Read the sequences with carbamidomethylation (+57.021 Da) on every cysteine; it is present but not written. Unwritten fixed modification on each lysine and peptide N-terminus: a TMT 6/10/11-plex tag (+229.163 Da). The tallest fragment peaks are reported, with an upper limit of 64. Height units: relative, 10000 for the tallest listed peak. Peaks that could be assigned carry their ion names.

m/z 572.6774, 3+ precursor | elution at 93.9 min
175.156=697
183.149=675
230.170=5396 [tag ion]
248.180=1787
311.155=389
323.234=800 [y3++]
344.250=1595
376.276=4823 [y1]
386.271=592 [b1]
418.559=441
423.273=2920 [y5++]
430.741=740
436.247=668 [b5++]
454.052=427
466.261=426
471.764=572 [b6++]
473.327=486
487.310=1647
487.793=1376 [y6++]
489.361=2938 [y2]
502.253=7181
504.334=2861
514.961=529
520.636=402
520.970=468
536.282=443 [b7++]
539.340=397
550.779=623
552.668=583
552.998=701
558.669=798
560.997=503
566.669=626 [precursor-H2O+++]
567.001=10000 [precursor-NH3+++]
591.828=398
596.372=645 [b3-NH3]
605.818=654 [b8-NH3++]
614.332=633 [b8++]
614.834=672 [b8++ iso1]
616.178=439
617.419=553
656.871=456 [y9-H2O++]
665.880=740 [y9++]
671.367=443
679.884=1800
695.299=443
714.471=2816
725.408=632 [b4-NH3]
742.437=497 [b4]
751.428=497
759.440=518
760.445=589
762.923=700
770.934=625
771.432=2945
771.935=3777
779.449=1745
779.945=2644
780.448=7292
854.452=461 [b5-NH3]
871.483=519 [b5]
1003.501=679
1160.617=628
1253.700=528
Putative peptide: RQVEEAERLK (confident)
Precursor mass error: +0.5 ppm | Explained intensity: 41% | Cleavages seen: 7 of 9 | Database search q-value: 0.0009 | Source protein: Plectin (PLEC, Q15149) | Position in protein: 2246-2255 | Neutral mass: 1715.010 Da

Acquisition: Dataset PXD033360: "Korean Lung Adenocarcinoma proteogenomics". Sample from Homo sapiens. Recorded for this sample: material: lung tissue; clinical group: never-smoker lung adenocarcinoma without EGFR or ALK alteration; extract: tryptic peptides, high-pH reversed-phase fraction, global proteome; fraction: 7. The peptides come from proteins digested with trypsin. Fragment spectra were generated by HCD and measured on Q Exactive.